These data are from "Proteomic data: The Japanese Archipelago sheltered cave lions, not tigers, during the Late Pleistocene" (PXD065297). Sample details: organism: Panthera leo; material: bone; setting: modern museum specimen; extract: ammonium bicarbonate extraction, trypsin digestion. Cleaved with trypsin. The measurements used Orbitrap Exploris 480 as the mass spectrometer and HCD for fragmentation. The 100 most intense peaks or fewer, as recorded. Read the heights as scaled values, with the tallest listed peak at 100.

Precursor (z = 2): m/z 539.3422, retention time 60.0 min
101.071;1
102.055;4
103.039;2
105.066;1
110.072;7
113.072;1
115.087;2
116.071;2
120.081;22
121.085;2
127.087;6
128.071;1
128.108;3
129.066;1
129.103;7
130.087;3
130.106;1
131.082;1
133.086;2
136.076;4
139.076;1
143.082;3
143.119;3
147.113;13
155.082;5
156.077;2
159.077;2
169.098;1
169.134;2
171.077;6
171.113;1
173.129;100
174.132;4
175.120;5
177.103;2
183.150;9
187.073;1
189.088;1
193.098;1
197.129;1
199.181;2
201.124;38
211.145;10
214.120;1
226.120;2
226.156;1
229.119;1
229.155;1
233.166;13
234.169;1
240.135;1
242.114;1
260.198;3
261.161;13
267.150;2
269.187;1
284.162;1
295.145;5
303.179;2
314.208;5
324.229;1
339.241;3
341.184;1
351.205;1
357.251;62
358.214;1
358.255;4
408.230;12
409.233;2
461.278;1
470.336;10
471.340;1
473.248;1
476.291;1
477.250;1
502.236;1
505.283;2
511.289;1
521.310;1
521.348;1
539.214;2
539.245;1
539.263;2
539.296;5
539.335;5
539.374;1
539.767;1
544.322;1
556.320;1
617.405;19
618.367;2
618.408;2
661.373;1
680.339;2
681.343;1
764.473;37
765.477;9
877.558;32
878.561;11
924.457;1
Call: SIIFFLPLK (firm)
Chemical formula: C56H88N10O11
Monoisotopic mass: 1076.6634 Da
Intensity explained: 79%
Bond coverage: 7 of 8
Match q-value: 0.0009
Measured neutral mass: 1076.670 Da
Peptide ends: one end was not made by the enzyme
Labelled peaks:
147.11  y1
260.20  y2
357.25  y3
470.34  y4
617.41  y5
764.47  y6
877.56  y7
201.12  b2
314.21  b3
461.28  b4
129.10  y1-H2O
130.09  y1-NH3
339.24  y3-H2O
173.13  a2
183.15  int. LP-CO
211.15  int. LP
233.17  int. IF-CO
261.16  int. IF
267.15  int. FF-CO
295.15  int. FF
324.23  int. LPL
358.21  int. FLP
408.23  int. IFF
505.28  int. FFLP
521.31  int. IIFF
120.08  immonium F
121.09  immonium F isotope
130.11  y1-H2O isotope
174.13  a2 isotope
234.17  int. IF-CO isotope
358.26  y3 isotope
409.23  int. IFF isotope
471.34  y4 isotope
618.41  y5 isotope
765.48  y6 isotope
878.56  y7 isotope